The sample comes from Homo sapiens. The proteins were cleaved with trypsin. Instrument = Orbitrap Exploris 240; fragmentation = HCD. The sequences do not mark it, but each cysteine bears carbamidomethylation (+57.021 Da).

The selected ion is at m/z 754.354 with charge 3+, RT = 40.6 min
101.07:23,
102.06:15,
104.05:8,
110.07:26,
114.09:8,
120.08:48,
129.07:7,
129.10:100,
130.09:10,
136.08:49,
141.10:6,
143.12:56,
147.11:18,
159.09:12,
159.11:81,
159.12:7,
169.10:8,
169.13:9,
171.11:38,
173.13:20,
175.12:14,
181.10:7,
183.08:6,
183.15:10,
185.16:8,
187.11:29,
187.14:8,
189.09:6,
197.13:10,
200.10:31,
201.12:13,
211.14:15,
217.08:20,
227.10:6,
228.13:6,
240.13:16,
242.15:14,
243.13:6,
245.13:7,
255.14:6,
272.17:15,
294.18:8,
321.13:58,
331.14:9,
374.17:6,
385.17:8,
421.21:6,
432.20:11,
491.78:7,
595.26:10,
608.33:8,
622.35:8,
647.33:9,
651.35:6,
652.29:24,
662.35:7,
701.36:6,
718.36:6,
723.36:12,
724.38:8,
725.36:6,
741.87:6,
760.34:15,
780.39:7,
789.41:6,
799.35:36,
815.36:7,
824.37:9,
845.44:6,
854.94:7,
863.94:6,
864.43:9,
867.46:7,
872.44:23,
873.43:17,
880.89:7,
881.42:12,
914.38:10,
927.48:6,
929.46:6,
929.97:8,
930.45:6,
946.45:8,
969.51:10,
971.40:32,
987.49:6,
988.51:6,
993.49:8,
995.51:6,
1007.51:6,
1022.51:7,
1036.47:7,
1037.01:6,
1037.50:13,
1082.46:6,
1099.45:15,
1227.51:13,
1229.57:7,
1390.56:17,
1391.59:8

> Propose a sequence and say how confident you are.
GIAQMLEKYQQGDFGYCPR (confident, 99%)

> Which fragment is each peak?
a2 at 143.12; imm Y at 136.08; imm F at 120.08; b2 at 171.11; y6 at 799.35; y8 at 971.40; y5 at 652.29; imm Q at 101.07; y11 at 1390.56; y2 at 272.17; imm E at 102.06; y9 at 1099.45; b3 at 242.15; y1 at 175.12; y10 at 1227.51; y3 at 432.20; y7 at 914.38; y4 at 595.26; y13^2+ at 824.37; int(AQM) at 331.14; imm M at 104.05; y13-H2O^2+ at 815.36; y14^2+ at 880.89; int(MLE) at 374.17; y9-NH3 at 1082.46; y2-NH3 at 255.14; b7-H2O at 725.36; int(EKY) at 421.21

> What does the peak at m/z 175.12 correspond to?
The peak at m/z 175.12 belongs to y1, i.e. the last residue (R), charge 1+.

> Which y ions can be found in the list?
y1, y2, y3, y4, y5, y6, y7, y8, y9, y10, y11, y13 and y14.